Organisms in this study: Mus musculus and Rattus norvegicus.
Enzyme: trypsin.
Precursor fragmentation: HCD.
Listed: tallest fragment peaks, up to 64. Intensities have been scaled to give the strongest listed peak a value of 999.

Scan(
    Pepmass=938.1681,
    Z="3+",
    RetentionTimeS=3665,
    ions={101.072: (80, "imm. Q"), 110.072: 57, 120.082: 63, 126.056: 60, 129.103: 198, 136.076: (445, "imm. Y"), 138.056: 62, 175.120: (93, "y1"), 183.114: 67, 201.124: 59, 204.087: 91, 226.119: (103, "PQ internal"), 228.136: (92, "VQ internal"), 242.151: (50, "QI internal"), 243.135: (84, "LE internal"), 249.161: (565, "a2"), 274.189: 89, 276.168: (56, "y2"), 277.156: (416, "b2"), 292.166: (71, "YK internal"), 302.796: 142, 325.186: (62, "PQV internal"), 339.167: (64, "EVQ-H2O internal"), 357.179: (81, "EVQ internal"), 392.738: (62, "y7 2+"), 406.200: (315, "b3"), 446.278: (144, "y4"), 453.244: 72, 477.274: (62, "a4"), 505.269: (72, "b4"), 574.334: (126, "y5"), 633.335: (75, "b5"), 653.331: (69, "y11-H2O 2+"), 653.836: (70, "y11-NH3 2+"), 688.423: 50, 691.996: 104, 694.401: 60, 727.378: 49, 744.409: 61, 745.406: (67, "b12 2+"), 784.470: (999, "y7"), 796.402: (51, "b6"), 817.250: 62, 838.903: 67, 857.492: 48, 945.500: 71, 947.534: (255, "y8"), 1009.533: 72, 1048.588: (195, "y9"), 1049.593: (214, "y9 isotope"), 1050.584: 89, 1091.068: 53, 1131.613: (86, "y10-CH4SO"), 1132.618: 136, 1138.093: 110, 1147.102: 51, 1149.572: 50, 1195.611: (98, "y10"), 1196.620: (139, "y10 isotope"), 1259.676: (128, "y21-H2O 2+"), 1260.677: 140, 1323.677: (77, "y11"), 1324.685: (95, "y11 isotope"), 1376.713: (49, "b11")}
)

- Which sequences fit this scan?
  {"YLEVQYKPQVQIQM[Oxidation]TYPLQGLTR": 0.99}

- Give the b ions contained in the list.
  b2, b3, b4, b5, b6, b11 and b12.

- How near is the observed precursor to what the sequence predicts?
  Error in ppm: +6.9 (calculated m/z 938.1616).